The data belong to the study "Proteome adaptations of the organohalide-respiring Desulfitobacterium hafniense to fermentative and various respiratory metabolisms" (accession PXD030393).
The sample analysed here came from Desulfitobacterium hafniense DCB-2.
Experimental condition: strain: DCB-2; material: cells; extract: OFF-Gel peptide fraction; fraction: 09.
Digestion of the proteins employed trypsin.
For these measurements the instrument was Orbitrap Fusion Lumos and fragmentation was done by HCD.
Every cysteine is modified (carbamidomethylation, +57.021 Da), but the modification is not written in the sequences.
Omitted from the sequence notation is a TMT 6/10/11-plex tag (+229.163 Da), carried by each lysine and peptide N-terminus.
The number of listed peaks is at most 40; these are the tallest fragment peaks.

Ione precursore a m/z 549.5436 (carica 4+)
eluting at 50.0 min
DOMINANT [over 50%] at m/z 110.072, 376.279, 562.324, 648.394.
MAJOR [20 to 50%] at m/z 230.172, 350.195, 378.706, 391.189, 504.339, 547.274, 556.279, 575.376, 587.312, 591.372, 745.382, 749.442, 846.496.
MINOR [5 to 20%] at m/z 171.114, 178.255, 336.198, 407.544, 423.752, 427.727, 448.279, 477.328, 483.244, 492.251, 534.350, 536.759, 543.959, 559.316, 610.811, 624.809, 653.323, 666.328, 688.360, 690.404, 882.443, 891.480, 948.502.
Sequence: no reliable match